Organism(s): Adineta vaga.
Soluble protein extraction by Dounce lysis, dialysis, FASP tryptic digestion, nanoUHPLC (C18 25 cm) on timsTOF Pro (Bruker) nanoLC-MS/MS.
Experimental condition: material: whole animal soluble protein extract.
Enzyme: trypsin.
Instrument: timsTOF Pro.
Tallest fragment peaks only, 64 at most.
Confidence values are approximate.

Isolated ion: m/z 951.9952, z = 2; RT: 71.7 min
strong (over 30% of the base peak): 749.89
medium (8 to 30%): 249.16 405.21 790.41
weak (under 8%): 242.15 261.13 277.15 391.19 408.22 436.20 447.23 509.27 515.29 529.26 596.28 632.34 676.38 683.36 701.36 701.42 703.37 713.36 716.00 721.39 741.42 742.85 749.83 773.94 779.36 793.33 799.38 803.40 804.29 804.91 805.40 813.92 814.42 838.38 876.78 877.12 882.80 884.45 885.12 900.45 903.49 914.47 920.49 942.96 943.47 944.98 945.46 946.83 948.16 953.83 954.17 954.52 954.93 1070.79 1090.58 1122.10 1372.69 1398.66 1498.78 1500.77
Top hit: YLQPPNTWISAQLESR, probability 99%
Mods: none; Calculated mass: 1901.9636 Da; Mass error: +6.5 ppm; Protein match: 60S ribosomal export protein NMD3 (EDS130_LOCUS14953, A0A814L702); Residues whose order the peaks leave open: Y1-L2, P5-N6, Q12-L13, E14-R16
Peak identities: y13++ (749.89) | b3 (405.21) | y7 (790.41) | a2 (249.16) | y14-H2O++ (804.91) | y13 (1498.78) | y12++ (701.36) | b7 (814.42) | y5 (632.34) | y8 (903.49) | parent-NH3++ (943.47) | b6 (713.36) | y6 (703.37) | y14++ (813.92) | internal-LQ (242.15) | internal-PPNTW (596.28) | y3 (391.19) | b2 (277.15) | y14-NH3++ (805.40)